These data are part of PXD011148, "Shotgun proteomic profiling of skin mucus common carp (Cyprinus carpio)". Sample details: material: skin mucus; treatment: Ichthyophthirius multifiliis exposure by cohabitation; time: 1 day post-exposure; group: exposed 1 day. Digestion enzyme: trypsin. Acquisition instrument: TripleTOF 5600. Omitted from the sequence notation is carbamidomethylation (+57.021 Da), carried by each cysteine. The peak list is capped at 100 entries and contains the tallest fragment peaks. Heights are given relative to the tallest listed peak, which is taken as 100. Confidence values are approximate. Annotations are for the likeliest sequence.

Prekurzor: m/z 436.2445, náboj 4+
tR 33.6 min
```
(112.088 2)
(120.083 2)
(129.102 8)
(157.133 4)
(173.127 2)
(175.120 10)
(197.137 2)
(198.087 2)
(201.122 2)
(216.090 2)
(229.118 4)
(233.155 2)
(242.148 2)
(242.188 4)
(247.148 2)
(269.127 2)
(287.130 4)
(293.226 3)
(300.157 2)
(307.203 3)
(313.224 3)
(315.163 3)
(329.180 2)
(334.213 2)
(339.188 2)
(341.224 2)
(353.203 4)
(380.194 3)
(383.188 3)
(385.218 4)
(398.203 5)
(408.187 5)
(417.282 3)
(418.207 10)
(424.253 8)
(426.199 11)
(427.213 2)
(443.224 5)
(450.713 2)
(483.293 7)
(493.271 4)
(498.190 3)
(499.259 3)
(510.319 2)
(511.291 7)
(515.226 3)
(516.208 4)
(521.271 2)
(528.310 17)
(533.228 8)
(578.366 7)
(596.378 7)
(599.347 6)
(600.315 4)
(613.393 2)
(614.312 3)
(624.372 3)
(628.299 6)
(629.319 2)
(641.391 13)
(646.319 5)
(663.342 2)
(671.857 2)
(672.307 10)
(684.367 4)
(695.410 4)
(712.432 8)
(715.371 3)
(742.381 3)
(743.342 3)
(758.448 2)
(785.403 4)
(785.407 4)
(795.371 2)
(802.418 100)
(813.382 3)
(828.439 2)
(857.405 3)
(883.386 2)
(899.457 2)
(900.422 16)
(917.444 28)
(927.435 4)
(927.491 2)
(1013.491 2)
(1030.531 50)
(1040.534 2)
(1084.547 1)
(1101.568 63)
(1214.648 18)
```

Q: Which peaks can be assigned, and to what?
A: y1 (175.120); y3 (418.207); y4 (533.228); y6 (802.418); y7 (917.444); y8 (1030.531); y9 (1101.568); y10 (1214.648); y11++ (671.857); y12++ (715.371); b2 (242.188); b3 (313.224); b5 (528.310); b6 (641.391); b7 (712.432); y2-NH3 (287.130); y4-H2O (515.226); y4-NH3 (516.208); y5-NH3 (672.307); y6-NH3 (785.403); y7-NH3 (900.422); y7-NH3++ (450.713); y8-NH3 (1013.491); y9-NH3 (1084.547); y11-NH3++ (663.342); y13-NH3++ (742.381); b5-NH3 (511.291); b6-NH3 (624.372); b7-NH3 (695.410); internal ID-CO (201.122); internal ID (229.118); internal QL (242.148); internal AID (300.157); internal SQL (329.180); internal DIR (385.218); internal IRDN (499.259); immonium R-NH3 (112.088)

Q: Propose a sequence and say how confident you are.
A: LKASQLAIDIRDNER, probability 98%

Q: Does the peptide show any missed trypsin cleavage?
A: 2; cleavage was missed after K2 and R11.

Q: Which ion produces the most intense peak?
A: m/z 802.418 is due to y6, that is, the last 6 residues (IRDNER), charge 1+.

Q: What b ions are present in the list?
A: b2, b3, b5, b6 and b7.